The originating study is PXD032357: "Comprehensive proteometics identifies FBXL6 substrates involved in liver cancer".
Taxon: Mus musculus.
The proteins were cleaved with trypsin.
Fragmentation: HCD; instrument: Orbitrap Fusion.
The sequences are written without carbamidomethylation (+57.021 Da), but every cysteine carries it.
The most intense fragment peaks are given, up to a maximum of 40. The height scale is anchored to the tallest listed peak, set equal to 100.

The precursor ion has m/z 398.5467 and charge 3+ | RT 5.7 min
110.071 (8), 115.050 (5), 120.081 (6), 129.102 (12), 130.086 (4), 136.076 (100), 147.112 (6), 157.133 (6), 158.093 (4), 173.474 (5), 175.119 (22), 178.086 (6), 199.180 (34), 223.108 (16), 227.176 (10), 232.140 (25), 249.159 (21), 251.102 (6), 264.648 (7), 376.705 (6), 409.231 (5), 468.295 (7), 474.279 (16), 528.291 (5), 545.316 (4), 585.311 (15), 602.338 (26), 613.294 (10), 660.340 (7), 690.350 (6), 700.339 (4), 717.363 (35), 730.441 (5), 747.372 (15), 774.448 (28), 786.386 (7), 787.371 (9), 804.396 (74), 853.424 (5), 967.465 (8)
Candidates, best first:
  ILYSDQK(gg)GR (0.99)
PTMs: a diglycine remnant of ubiquitin on K7 | Formula: C51H84N16O17 | From protein: Urocanate hydratase (Uroc1, Q8VC12) | Taxon: Mus musculus | Stretches of unproven order: none
Matched peaks: 136.076 is imm(Y) | 158.093 is y1-17 | 175.119 is y1 | 199.180 is a2 | 223.108 is internal YS-28 | 227.176 is b2 | 232.140 is y2 | 251.102 is internal YS | 474.279 is y3 | 585.311 is y4-17 | 602.338 is y4 | 700.339 is y5-17 | 717.363 is y5 | 786.386 is y6-18 | 787.371 is y6-17 | 804.396 is y6 | 967.465 is y7